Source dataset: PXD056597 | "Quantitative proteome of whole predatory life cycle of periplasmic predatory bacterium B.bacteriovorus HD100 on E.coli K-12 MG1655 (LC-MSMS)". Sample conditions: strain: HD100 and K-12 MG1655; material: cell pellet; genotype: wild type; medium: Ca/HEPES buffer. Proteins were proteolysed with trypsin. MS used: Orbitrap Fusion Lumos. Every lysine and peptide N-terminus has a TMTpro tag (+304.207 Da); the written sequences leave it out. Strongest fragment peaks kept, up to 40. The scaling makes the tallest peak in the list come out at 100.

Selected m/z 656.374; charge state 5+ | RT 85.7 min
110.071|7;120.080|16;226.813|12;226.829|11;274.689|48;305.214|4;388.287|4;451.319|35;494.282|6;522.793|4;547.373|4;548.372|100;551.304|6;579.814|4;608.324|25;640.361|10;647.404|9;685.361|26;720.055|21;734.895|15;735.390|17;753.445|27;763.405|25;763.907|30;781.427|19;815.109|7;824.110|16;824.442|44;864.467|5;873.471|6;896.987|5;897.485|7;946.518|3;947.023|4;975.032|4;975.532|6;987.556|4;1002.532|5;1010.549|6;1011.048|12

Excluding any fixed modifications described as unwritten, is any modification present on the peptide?
No, none to report.

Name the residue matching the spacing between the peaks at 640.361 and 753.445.
With a residue mass of 113.084, leucine or isoleucine (L/I) matches the gap of 113.084.

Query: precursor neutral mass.
Multiplying (m/z − 1.00728) by 5 gives a neutral mass of 3276.834 Da.

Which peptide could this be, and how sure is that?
{"TFSIPHGGGGPGVGPIGVGAHLAEFLPK": "99%"}

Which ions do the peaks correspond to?
548.372 y2, 274.689 y2^2+, 824.442 b24^3+ isotope, 451.319 y1, 763.907 b14^2+ isotope, 753.445 b4, 685.361 b12^2+, 608.324 b10^2+, 763.405 b14^2+, 120.080 imm F, 824.110 b24^3+, 734.895 b13^2+, 1011.048 b20^2+ isotope, 640.361 b3, 110.071 imm H, 897.485 b17^2+ isotope, 1010.549 b20^2+, 975.532 b19^2+ isotope, 494.282 b6^2+, 551.304 b8^2+, 896.987 b17^2+, 947.023 b18^2+ isotope, 579.814 b9^2+, 975.032 b19^2+, 987.556 b6, 522.793 b7^2+, 305.214 tag ion, 946.518 b18^2+

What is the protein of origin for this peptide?
Glycine dehydrogenase (decarboxylating) (gcvP, Q6MPZ6), residues 706 to 733.

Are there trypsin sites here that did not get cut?
No site was missed.

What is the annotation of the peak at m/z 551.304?
m/z 551.304 represents b8^2+, namely the first 8 residues (TFSIPHGG), charge 2+.